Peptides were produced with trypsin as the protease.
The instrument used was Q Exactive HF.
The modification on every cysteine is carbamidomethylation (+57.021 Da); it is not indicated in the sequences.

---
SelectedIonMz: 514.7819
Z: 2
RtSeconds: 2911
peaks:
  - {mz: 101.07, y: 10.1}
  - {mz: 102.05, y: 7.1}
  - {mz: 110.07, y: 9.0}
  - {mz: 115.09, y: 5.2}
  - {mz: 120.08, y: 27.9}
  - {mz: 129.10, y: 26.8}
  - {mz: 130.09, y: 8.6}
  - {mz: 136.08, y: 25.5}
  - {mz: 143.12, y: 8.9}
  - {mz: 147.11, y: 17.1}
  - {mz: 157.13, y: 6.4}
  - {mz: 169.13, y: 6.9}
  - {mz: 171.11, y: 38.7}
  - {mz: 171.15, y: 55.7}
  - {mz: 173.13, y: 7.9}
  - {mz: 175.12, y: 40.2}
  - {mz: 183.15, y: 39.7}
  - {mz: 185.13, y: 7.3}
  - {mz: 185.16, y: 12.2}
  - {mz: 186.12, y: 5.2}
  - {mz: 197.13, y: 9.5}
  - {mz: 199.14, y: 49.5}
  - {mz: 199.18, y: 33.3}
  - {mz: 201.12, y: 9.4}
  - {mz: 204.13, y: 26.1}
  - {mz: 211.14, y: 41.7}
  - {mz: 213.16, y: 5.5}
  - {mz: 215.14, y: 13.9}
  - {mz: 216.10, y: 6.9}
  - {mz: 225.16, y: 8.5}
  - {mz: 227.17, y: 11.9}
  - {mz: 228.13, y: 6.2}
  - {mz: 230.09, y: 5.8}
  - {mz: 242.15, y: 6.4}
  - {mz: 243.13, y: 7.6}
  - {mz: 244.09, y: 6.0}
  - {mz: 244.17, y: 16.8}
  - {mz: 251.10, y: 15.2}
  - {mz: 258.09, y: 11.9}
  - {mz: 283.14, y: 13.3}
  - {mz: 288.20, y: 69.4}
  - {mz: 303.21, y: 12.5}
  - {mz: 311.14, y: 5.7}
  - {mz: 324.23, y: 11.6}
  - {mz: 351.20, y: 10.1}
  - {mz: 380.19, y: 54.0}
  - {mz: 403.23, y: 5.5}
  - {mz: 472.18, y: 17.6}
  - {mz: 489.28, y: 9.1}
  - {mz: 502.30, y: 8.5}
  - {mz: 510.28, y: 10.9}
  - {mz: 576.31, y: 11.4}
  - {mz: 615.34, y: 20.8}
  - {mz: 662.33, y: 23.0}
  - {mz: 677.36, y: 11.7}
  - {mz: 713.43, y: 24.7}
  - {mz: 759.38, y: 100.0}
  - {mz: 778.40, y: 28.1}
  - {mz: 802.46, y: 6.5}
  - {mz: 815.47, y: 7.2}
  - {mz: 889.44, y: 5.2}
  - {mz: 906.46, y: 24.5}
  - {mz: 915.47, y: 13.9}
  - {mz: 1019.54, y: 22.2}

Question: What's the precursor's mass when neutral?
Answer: A neutral mass of 1027.549 Da follows from (m/z − 1.00728) × 2.

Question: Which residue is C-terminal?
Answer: R, arginine.

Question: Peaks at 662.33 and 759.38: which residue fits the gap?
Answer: The peaks are 97.05 apart, matching proline (P) with residue mass 97.05.

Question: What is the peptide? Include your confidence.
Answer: IGVPCVDLR
Conf.: 99%
Other possibilities: -

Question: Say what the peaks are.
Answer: 175.12 (y1+), 288.20 (y2+), 403.23 (y3+), 502.30 (y4+), 662.33 (y5+), 759.38 (y6+), 380.19 (y6++), 915.47 (y8+), 171.11 (b2+), 143.12 (a2+), 472.18 (internal PCVD)

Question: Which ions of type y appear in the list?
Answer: y1, y2, y3, y4, y5, y6 and y8.

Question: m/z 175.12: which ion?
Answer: The peak at m/z 175.12 is the ion y1+, which here means the last residue (R), charge 1+.

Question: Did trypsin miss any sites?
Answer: Count: 0.